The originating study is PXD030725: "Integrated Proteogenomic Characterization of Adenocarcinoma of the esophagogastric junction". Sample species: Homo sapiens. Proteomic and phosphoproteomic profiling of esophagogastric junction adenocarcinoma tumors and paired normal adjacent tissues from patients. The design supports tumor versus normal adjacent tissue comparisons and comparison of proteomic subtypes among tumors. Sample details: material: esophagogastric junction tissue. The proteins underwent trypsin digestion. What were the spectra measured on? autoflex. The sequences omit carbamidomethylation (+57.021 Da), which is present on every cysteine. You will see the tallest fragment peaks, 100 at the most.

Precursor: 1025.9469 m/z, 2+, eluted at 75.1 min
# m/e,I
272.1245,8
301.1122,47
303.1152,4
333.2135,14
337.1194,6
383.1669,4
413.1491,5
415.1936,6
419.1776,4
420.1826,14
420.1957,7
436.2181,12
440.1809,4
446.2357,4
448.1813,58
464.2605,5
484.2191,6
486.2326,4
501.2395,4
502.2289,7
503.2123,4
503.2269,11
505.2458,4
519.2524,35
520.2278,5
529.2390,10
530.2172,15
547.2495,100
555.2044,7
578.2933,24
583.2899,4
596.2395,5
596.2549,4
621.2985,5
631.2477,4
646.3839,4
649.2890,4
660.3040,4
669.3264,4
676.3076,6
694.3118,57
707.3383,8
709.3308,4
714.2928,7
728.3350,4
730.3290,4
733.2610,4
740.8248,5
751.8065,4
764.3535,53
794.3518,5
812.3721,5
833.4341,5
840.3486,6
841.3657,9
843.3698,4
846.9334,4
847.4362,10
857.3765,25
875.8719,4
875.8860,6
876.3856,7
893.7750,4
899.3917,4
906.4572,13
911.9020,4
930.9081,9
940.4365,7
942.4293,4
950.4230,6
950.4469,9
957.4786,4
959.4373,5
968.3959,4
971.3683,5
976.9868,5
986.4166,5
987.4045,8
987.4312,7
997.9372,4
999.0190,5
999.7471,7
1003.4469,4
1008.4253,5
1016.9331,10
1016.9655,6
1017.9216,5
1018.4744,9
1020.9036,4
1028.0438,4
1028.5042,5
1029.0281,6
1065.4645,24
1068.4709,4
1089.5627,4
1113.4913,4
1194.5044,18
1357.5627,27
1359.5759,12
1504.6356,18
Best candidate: GDQFVFYEDWGENMVSK, near certain
Mods: none
Formula: C93H127N21O30S
Precursor error: +0.7 ppm
Bonds covered: 12 of 16
Protein match: Acylamino-acid-releasing enzyme (APEH, P13798)
Protein positions: 203-219
Taxon: Homo sapiens
Observed mass: 2049.879 Da
Fragment assignments: 333.2135: y3; 464.2605: y4; 578.2933: y5; 707.3383: y6; 764.3535: y7; 950.4469: y8; 1065.4645: y9; 1194.5044: y10; 1357.5627: y11; 1504.6356: y12; 875.8860: y14++; 301.1122: b3; 448.1813: b4; 547.2495: b5; 694.3118: b6; 857.3765: b7; 986.4166: b8; 446.2357: y4-H2O; 930.9081: y15-H2O++; 529.2390: b5-H2O; 530.2172: b5-NH3; 676.3076: b6-H2O; 840.3486: b7-NH3; 968.3959: b8-H2O; 420.1826: a4; 519.2524: a5; 1016.9331: parent-H2O++; 440.1809: FYE internal; 555.2044: FYED internal; 876.3856: y14++ isotope